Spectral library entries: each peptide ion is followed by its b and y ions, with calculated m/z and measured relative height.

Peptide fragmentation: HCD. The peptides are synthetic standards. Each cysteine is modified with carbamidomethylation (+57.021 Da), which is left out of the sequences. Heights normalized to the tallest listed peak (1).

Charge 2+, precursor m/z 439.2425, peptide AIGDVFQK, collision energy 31
147.113: 0.10 <y1>
185.128: 0.19 <b2>
242.150: 0.02 <b3>
275.171: 0.12 <y2>
403.724: 0.03 <y7++>
422.240: 0.14 <y3>
521.308: 0.16 <y4>
603.314: 0.06 <b6>
636.335: 0.05 <y5>
693.357: 1.00 <y6>
806.441: 0.04 <y7>

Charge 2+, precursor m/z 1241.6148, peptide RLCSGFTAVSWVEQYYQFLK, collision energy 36
147.113: 0.71 <y1>
260.197: 0.56 <y2>
407.265: 0.56 <y3>
535.324: 0.28 <y4>
682.843: 0.21 <b12++>
698.387: 0.42 <y5>
822.393: 0.33 <b7>
892.925: 0.24 <b15++>
893.430: 0.50 <b8>
992.498: 0.95 <b9>
1079.530: 1.00 <b10>
1265.609: 0.70 <b11>
1364.678: 0.39 <b12>
1493.721: 0.58 <b13>
1621.779: 0.34 <b14>

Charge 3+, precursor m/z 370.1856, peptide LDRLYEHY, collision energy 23
182.081: 0.03 <y1>
193.113: 0.01 <b3++>
229.118: 0.01 <b2>
249.655: 0.01 <b4++>
306.127: 0.01 <y4++>
319.140: 0.03 <y2>
331.187: 0.01 <b5++>
362.669: 0.01 <y5++>
385.219: 0.01 <b3>
440.719: 0.09 <y6++>
448.183: 0.02 <y3>
464.238: 0.02 <b7++>
498.233: 1.00 <y7++>
611.246: 0.02 <y4>
661.367: 0.01 <b5>
724.330: 0.01 <y5>
790.409: 0.01 <b6>

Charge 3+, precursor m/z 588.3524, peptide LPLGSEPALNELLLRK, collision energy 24
211.144: 0.30 <b2>
265.195: 0.01 <y4++>
303.214: 0.02 <y2>
321.737: 0.03 <y5++>
324.228: 0.11 <b3>
381.250: 0.03 <b4>
386.258: 0.02 <y6++>
416.298: 0.06 <y3>
443.279: 0.08 <y7++>
468.282: 0.01 <b5>
499.821: 0.03 <y8++>
529.382: 0.10 <y4>
535.340: 0.01 <y9++>
583.866: 0.23 <y10++>
597.324: 0.06 <b6>
642.466: 0.08 <y5>
648.388: 0.05 <y11++>
691.904: 0.14 <y12++>
720.414: 0.85 <y13++>
765.414: 0.11 <b8>
771.509: 0.04 <y6>
776.956: 1.00 <y14++>
808.972: 0.05 <b15++>
825.483: 0.26 <y15++>
878.498: 0.05 <b9>
885.552: 0.05 <y7>
992.541: 0.02 <b10>
998.636: 0.01 <y8>
1069.673: 0.01 <y9>
1121.584: 0.04 <b11>
1166.726: 0.02 <y10>
1234.668: 0.01 <b12>

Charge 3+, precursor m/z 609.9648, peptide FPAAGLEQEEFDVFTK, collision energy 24
147.113: 0.06 <y1>
245.128: 0.07 <b2>
248.160: 0.09 <y2>
316.166: 0.07 <b3>
378.700: 0.11 <y6++>
387.203: 0.06 <b4>
395.229: 0.06 <y3>
444.224: 0.18 <b5>
494.297: 0.11 <y4>
557.308: 0.86 <b6>
571.772: 0.08 <y9++>
609.324: 0.30 <y5>
686.351: 1.00 <b7>
756.393: 0.63 <y6>
814.409: 0.46 <b8>
840.909: 0.06 <y15++>
885.435: 0.54 <y7>
943.452: 0.41 <b9>
1014.478: 0.37 <y8>
1072.495: 0.20 <b10>
1142.536: 0.06 <y9>
1334.590: 0.07 <b12>